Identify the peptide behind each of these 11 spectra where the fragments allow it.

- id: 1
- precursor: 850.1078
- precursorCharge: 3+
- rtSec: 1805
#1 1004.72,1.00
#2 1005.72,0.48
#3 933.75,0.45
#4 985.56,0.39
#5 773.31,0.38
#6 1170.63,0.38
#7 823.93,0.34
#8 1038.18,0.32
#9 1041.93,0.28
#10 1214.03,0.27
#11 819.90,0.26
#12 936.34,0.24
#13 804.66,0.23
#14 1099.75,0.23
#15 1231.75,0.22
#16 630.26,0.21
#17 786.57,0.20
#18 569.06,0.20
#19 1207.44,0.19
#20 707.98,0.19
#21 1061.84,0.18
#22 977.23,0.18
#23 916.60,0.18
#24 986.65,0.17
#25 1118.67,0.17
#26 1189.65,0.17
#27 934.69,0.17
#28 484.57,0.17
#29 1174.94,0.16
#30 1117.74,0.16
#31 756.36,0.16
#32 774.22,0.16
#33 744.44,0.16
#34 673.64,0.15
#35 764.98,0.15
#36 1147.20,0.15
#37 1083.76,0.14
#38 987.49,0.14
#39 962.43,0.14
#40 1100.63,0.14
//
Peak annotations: no ion series assigned
Possible sequences: no peptide assigned

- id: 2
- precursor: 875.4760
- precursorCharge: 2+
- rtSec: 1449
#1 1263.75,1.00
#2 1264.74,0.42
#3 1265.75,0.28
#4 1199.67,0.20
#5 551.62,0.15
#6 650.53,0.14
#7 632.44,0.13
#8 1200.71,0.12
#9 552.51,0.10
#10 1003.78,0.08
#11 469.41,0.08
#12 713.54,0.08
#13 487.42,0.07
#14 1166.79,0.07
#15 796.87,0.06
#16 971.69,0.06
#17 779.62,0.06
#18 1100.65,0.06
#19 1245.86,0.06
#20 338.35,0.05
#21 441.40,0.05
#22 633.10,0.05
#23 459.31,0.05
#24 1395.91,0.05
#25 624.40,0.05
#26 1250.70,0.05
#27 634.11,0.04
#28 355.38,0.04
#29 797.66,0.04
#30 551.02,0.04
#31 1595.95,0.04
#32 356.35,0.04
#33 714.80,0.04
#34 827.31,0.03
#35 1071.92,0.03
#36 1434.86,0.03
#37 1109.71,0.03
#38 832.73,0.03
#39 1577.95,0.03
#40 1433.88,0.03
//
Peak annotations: 1263.75 (y11), 1264.74 (y11 isotope), 1199.67 (b12), 551.62 (y5), 650.53 (y6), 632.44 (y11++ or y6-H2O), 1200.71 (b12 isotope), 1003.78 (y9), 469.41 (b6-H2O), 487.42 (b6), 1166.79 (y10), 796.87 (y15++), 971.69 (b10), 779.62 (y7), 1100.65 (b11), 1245.86 (y11-H2O), 338.35 (y3-NH3), 459.31 (a6), 1395.91 (b14), 355.38 (y3), 551.02 (b11++), 1595.95 (b16), 1577.95 (b16-H2O), 1433.88 (y13)
Possible sequences: {"SAASGIPYHSEVPVSLK(+8.01)": "99%"}
Calculated monoisotopic mass: 1748.9188 Da
Precursor mass error: +10.6 ppm
Intensity explained: 76%
Bonds covered: 10 of 16

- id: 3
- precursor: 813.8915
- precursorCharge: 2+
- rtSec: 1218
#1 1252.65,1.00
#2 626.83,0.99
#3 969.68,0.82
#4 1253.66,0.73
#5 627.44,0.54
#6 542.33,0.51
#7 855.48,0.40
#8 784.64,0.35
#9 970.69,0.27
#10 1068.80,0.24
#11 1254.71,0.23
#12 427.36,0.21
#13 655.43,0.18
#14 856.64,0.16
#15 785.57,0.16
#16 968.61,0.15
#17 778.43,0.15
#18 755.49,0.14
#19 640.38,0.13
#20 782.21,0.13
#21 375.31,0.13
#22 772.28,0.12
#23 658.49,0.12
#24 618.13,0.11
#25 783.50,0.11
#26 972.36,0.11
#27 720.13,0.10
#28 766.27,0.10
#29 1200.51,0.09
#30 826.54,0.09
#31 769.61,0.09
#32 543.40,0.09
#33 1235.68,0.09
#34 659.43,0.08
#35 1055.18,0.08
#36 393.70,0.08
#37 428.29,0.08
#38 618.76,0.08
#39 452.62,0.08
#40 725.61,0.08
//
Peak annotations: 1252.65 (y11), 626.83 (y11++), 969.68 (y8), 1253.66 (y11 isotope), 542.33 (y4), 855.48 (y7), 784.64 (y6), 970.69 (y8 isotope), 1068.80 (y9), 427.36 (y3), 655.43 (y5), 856.64 (y7 isotope), 785.57 (y6 isotope), 755.49 (b8-NH3), 640.38 (b7-H2O), 375.31 (b4), 772.28 (b8), 658.49 (b7), 618.13 (y11-H2O++), 972.36 (b10), 720.13 (y13++), 1200.51 (b12), 826.54 (b9-NH3), 543.40 (y4 isotope), 1235.68 (y11-NH3)
Possible sequences: {"TSGEPSVNAEIDQNR(+10.01)": "99%"}
Calculated monoisotopic mass: 1625.7521 Da
Precursor mass error: +10.1 ppm
Intensity explained: 78%
Bonds covered: 9 of 14

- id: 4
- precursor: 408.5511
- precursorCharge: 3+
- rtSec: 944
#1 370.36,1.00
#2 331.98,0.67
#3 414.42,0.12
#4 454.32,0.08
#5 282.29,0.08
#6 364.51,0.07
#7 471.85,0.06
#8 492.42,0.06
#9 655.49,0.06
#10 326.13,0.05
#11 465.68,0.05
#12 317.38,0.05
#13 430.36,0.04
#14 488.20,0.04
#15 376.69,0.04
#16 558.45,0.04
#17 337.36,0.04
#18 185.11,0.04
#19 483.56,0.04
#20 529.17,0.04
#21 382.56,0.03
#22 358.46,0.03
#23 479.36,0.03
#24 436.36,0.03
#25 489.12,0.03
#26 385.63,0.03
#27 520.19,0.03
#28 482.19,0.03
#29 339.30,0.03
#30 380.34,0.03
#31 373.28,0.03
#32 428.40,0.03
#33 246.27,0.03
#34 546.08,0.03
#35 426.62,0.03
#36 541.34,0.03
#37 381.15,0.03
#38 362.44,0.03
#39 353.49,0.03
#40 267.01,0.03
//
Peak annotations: 370.36 (y9+++), 331.98 (y8+++), 414.42 (y7++), 454.32 (b4), 282.29 (y2), 185.11 (y1)
Possible sequences: {"DDR(+10.01)GPPQR(+10.01)PR(+10.01)": "60%"}

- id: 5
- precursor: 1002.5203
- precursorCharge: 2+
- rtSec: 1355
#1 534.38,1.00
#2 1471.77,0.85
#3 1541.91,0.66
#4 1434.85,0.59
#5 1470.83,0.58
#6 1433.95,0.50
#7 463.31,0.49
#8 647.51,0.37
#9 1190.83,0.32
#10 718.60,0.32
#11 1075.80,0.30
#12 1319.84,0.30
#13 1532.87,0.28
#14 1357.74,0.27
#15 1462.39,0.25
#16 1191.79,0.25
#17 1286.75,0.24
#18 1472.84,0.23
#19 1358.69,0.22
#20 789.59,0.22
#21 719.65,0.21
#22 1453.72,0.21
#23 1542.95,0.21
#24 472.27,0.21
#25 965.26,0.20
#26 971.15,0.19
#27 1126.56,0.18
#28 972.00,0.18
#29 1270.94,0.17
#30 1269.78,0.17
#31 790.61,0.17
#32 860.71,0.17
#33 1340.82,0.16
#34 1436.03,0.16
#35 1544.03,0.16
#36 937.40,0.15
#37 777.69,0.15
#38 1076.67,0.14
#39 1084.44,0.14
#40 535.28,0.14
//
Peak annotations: 534.38 (y5), 1541.91 (b15), 1470.83 (b14), 1433.95 (y14), 463.31 (y4), 647.51 (y6), 1190.83 (y12), 718.60 (y7), 1075.80 (y11), 1319.84 (y13), 1532.87 (y15), 1357.74 (b13), 1191.79 (y12 isotope), 1286.75 (b12), 1358.69 (b13 isotope), 789.59 (y8), 1453.72 (b14-NH3), 1542.95 (b15 isotope), 472.27 (b4), 1126.56 (b10-H2O), 1269.78 (b12-NH3), 860.71 (y9), 1340.82 (b13-NH3), 1076.67 (y11 isotope), 535.28 (y5 isotope)
Possible sequences: {"TEQIVNEDSQAAALAPNPK(+8.01)": "99%"}
Calculated monoisotopic mass: 2003.0051 Da
Precursor mass error: +10.4 ppm
Intensity explained: 68%
Bonds covered: 11 of 18

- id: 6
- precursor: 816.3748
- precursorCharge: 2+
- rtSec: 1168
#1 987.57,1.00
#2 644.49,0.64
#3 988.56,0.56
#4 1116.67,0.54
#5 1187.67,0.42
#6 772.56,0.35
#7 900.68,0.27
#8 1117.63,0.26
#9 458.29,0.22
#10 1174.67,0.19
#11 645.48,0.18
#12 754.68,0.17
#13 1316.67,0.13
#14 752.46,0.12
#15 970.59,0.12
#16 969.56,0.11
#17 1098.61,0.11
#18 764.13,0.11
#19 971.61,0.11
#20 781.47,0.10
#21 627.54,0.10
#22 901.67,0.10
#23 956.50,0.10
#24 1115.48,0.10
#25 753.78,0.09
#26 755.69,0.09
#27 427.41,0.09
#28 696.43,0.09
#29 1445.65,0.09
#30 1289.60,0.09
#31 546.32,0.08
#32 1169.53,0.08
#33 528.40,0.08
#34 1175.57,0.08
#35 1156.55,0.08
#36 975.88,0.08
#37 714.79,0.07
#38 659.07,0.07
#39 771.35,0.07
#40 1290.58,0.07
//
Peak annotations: 987.57 (y8), 644.49 (y5), 1116.67 (y9), 1187.67 (y10), 772.56 (y6), 900.68 (y7), 1117.63 (y9 isotope), 458.29 (y4), 1174.67 (b10), 1316.67 (y11), 970.59 (b9-H2O or y8-NH3), 969.56 (y8-H2O), 1098.61 (y9-H2O), 627.54 (b6-H2O or y5-NH3), 901.67 (y7 isotope), 427.41 (b4-H2O), 1445.65 (y12), 1289.60 (b11), 1175.57 (b10 isotope), 1156.55 (b10-H2O), 659.07 (y11++), 1290.58 (b11 isotope)
Possible sequences: {"VSEEAESQQWDTSK(+8.01)": "99%"}
Calculated monoisotopic mass: 1630.7202 Da
Precursor mass error: +9.1 ppm
Intensity explained: 69%
Bonds covered: 10 of 13

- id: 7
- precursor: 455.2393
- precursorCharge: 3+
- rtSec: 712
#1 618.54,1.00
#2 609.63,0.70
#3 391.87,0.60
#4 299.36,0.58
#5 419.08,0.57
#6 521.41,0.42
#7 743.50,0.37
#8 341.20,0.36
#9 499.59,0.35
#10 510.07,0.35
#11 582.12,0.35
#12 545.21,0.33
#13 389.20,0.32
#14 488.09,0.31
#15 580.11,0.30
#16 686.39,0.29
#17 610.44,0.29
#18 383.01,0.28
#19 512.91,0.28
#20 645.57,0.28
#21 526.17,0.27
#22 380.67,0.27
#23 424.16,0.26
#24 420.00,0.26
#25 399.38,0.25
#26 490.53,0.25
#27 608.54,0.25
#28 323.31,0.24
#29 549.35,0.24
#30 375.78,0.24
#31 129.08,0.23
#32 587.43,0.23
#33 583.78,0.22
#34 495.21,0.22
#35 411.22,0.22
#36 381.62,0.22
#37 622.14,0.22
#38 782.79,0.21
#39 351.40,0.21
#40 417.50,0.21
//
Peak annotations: 618.54 (y9++), 609.63 (b9++), 299.36 (y5++), 521.41 (y8++), 545.21 (b8++), 389.20 (y3), 488.09 (b7++), 526.17 (y4), 424.16 (a3), 323.31 (b2), 129.08 (y1-H2O)
Possible sequences: {"KH(+57.02)EWEAHNKK": "55%", "KHEWE(+57.02)AHNKK": "10%"}
The fragments leave the site open.

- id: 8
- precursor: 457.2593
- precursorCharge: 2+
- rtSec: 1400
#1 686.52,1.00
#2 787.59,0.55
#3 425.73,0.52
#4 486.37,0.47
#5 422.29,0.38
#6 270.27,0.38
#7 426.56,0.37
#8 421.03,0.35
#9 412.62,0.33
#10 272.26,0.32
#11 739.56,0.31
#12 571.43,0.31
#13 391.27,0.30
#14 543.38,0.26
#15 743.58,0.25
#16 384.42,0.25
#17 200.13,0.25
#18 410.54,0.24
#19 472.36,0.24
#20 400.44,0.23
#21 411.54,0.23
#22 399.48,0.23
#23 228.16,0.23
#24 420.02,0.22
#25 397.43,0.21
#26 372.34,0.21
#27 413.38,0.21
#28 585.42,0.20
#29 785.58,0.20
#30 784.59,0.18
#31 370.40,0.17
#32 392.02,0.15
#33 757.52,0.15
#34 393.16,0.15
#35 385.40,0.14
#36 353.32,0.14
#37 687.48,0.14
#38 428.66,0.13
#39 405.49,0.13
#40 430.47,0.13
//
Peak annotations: 686.52 (y6), 486.37 (y4), 272.26 (y2), 739.56 (b7), 743.58 (y7), 200.13 (a2), 228.16 (b2), 372.34 (y7++), 687.48 (y6 isotope)
Possible sequences: {"(+57.02)-LGAETLPR": "65%", "LGAE(+57.02)TLPR": "5%"}
The fragments leave the site open.

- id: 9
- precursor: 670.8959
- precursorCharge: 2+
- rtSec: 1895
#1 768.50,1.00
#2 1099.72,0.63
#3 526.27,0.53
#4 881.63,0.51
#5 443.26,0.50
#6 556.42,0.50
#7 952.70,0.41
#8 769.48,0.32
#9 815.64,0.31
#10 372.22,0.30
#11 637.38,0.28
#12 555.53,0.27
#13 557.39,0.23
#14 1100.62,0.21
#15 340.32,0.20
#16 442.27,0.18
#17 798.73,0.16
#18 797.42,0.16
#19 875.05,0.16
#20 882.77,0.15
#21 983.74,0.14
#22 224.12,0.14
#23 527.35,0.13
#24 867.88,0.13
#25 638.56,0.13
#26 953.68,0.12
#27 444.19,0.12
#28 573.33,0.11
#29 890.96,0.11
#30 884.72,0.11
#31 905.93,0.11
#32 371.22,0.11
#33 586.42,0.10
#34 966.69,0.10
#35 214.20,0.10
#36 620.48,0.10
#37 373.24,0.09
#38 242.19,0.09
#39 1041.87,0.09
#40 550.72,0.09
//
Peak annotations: 768.50 (y7), 1099.72 (y10), 526.27 (y5), 881.63 (y8), 443.26 (b4-NH3), 556.42 (b5-NH3), 952.70 (y9), 769.48 (y7 isotope), 815.64 (b7), 372.22 (b3-NH3), 555.53 (b5-H2O), 557.39 (b5-NH3 isotope), 1100.62 (y10 isotope), 340.32 (y3), 442.27 (b4-H2O), 882.77 (y8 isotope), 983.74 (b9-H2O), 527.35 (y5 isotope), 953.68 (y9 isotope), 444.19 (b4-NH3 isotope), 573.33 (b5), 371.22 (b3-H2O), 214.20 (a2), 373.24 (b3-NH3 isotope), 242.19 (b2)
Possible sequences: {"QLFALLESVANK(+8.01)": "99%"}
Calculated monoisotopic mass: 1339.7591 Da
Precursor mass error: +13.5 ppm
Intensity explained: 79%
Bonds covered: 6 of 11

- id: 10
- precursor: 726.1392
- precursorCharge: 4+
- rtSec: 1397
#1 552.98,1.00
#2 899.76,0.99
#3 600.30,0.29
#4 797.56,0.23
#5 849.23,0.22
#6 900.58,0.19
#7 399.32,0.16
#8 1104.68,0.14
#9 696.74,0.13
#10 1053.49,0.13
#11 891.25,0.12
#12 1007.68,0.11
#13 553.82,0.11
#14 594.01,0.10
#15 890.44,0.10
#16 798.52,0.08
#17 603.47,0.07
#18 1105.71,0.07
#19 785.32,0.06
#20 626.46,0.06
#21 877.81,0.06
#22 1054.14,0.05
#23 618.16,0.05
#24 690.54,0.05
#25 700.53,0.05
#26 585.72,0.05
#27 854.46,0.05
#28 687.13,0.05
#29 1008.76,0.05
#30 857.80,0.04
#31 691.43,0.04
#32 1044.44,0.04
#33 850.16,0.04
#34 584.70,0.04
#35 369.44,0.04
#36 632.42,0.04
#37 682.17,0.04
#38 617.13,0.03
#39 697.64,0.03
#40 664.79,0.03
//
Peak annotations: 552.98 (y10++), 899.76 (b17++), 600.30 (b17+++), 797.56 (y7), 849.23 (b16++), 399.32 (y7++), 1104.68 (y10), 1053.49 (b20++), 1007.68 (y9), 798.52 (y7 isotope), 603.47 (y5), 1105.71 (y10 isotope), 700.53 (y6), 1008.76 (y9 isotope), 369.44 (y3)
Possible sequences: {"VSK(+8.01)PSQLQAHTPASQQTPPLPPYASPR(+10.01)": "90%"}
Calculated monoisotopic mass: 2900.5264 Da
Precursor mass error: +0.5 ppm
Intensity explained: 69%
Bonds covered: 7 of 26

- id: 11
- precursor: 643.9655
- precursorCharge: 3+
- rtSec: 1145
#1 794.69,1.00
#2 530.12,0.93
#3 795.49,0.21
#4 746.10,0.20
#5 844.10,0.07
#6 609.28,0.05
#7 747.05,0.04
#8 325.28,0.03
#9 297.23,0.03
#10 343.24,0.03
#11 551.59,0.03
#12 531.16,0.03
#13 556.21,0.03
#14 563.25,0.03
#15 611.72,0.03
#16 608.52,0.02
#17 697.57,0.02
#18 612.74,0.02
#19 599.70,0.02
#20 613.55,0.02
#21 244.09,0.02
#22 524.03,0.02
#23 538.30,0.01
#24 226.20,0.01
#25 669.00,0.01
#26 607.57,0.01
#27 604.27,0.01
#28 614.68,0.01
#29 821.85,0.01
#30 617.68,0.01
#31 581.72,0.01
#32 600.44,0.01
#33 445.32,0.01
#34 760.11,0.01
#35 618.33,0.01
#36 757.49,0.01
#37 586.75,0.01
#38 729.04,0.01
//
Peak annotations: 794.69 (y15++), 530.12 (y15+++), 746.10 (y14++), 844.10 (y16++), 325.28 (b3-H2O), 343.24 (b3), 556.21 (y5), 563.25 (y16+++)
Possible sequences: {"ENVPPGPEAC(+57.02)SVHQEGSK(+8.01)": "90%"}
Calculated monoisotopic mass: 1928.8778 Da
Precursor mass error: -1.6 ppm
Intensity explained: 77%
Bonds covered: 4 of 17

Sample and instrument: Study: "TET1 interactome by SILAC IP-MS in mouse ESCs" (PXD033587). Organism of origin: Mus musculus. FLAG immunoprecipitation, SDS elution, SDS-PAGE with 5-7 gel slices per lane, trypsin digestion; nano reverse-phase C18 LC, LTQ-Orbitrap Velos with CID; SILAC light versus heavy (Lys6 or Lys8/Arg10) label swap. Peptides were produced with trypsin as the protease. Instrument used: LTQ Orbitrap Velos. Fragmentation used: CID. Fragments were measured at unit resolution, so match them within 0.5 m/z.